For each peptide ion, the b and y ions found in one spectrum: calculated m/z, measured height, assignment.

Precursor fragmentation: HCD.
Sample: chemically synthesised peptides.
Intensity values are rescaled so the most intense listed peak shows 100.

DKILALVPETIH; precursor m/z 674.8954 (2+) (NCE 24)
156.077 / 28 [y1] | 244.129 / 35 [b2] | 269.161 / 4 [y2] | 357.213 / 43 [b3] | 370.208 / 4 [y3] | 470.297 / 31 [b4]
499.251 / 2 [y4] | 541.334 / 32 [b5] | 553.334 / 1 [y10++] | 596.304 / 100 [y5] | 617.382 / 9 [y11++] | 654.419 / 34 [b6]
695.372 / 47 [y6] | 753.487 / 54 [b7] | 808.456 / 42 [y7] | 850.540 / 1 [b8] | 879.493 / 52 [y8] | 979.582 / 1 [b9]
992.578 / 52 [y9] | 1080.630 / 2 [b10] | 1105.662 / 20 [y10] | 1193.714 / 9 [b11]

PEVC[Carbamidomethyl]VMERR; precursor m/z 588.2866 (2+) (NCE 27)
175.119 / 37 [y1] | 227.103 / 29 [b2] | 326.171 / 14 [b3] | 331.220 / 43 [y2] | 475.239 / 100 [y7++] | 486.202 / 9 [b4]
585.270 / 9 [b5] | 716.311 / 10 [b6] | 845.353 / 17 [b7] | 1001.454 / 14 [b8]

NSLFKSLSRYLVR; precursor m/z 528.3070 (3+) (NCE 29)
175.119 / 5 [y1] | 202.082 / 18 [b2] | 315.166 / 14 [b3] | 353.722 / 1 [y5++] | 387.271 / 1 [y3] | 397.238 / 2 [y6++]
453.780 / 3 [y7++] | 462.235 / 2 [b4] | 497.296 / 28 [y8++] | 517.293 / 7 [b9++] | 550.335 / 2 [y4] | 561.343 / 37 [y9++]
634.877 / 100 [y10++] | 655.367 / 1 [b11++] | 691.419 / 57 [y11++] | 704.901 / 1 [b12++] | 734.935 / 15 [y12++]